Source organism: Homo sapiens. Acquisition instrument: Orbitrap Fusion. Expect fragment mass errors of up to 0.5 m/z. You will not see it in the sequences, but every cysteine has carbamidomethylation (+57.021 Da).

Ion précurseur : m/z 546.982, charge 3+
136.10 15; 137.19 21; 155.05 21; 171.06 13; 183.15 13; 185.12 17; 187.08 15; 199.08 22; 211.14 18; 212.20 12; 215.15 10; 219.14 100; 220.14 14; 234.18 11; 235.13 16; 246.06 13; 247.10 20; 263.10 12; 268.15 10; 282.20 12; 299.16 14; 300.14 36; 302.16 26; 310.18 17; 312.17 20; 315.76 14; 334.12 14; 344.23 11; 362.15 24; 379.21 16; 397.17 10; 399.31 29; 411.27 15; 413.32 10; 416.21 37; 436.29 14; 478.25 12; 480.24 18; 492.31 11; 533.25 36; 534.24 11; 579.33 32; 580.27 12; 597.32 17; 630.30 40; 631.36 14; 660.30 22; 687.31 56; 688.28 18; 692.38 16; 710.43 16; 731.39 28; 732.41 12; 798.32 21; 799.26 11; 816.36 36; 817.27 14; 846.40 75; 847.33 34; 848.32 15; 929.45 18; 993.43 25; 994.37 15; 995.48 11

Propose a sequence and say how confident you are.
TPLVSVLLEGPPHSGK(+8.01)
Assignment confidence: very strong, 99%

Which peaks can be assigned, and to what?
y1 155.05 | y3 299.16 | y4 436.29 | y5 533.25 | y6 630.30 | y6^2 315.76 | y7 687.31 | y7^2 344.23 | y8 816.36 | y9 929.45 | b2 199.08 | b3 312.17 | b4 411.27 | b6 597.32 | b7 710.43 | b5-H2O 480.24 | b6-H2O 579.33 | b7-H2O 692.38 | a2 171.06 | y5 iso1 534.24 | b6-H2O iso1 580.27 | y6 iso1 631.36 | y7 iso1 688.28 | y8 iso1 817.27

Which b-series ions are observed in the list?
b2, b3, b4, b6 and b7.

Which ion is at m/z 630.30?
At m/z 630.30 the ion is y6, which denotes the last 6 residues (PPHSGK), charge 1+.

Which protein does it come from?
Vesicle-fusing ATPase (NSF, P46459), residues 534 to 549.

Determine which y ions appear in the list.
y1, y3, y4, y5, y6, y7, y8 and y9.